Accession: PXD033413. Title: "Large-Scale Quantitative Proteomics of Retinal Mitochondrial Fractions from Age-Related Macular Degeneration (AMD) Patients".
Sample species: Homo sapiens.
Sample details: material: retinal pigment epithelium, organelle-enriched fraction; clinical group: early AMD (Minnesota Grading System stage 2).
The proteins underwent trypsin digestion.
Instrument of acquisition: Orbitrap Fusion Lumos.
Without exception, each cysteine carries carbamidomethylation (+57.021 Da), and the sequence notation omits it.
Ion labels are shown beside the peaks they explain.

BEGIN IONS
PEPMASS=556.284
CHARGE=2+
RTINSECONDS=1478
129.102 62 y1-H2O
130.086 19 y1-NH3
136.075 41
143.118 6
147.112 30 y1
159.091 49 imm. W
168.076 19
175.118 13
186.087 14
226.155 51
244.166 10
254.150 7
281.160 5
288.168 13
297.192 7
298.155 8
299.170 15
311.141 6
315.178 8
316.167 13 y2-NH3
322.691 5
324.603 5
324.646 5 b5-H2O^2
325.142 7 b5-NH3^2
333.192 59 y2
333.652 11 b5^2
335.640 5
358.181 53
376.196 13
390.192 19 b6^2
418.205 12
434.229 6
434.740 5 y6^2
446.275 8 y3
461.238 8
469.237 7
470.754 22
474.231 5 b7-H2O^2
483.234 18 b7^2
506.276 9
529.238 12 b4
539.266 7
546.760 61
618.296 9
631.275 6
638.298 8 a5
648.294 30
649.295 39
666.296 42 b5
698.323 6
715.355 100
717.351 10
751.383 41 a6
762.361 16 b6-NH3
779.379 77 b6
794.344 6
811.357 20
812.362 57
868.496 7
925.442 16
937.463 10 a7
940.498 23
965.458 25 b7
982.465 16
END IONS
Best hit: QDREHLWK - 0.98
Modifications: none
Elemental formula: C49H74N16O14
Calculated mass: 1110.5570 Da
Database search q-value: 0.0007
Order not shown by the fragments: Q1-D2, R3-E4
Likely co-fragmented peptide: QGIYTENER [z=2] - 175.118 [y1], 186.087 [b2], 299.170 [b3], 418.205 [y3], 648.294 [y5], 811.357 [y6]